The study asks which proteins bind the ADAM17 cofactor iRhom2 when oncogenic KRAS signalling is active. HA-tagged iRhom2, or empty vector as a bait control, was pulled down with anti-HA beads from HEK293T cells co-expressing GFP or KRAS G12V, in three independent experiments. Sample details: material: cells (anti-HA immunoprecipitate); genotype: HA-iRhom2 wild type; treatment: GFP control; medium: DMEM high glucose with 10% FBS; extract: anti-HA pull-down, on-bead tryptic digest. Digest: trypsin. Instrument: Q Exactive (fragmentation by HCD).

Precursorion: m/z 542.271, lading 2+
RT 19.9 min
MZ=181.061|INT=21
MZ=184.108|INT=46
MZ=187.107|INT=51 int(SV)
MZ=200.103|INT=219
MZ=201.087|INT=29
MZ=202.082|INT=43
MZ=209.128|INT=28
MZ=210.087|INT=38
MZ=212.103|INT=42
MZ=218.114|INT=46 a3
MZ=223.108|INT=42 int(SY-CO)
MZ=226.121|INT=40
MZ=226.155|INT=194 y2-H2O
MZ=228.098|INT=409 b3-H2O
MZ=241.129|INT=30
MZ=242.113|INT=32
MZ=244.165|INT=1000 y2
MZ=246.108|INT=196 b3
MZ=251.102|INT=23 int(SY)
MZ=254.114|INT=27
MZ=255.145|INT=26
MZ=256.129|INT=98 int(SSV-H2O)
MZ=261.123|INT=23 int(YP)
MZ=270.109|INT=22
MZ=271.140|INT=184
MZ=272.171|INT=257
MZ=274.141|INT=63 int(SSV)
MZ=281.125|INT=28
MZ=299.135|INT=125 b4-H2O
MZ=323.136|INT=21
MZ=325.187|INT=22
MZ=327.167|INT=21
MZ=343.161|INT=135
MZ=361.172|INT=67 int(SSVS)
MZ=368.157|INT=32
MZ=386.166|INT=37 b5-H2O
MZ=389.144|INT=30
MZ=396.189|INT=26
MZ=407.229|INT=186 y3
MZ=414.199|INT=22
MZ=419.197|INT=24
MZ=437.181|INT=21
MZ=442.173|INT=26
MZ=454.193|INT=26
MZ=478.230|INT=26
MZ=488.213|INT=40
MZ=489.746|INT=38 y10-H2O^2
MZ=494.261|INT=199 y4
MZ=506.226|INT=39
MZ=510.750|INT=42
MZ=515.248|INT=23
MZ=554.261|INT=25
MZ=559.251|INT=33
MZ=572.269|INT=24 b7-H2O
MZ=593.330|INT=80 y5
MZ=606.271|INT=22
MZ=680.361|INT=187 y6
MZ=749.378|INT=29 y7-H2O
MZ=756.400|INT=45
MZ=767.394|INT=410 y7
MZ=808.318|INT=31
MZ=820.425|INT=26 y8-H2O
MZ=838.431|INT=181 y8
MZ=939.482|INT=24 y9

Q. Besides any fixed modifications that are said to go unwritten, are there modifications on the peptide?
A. No modifications to list.

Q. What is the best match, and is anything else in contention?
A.
- SGTASSVSYPK | 99%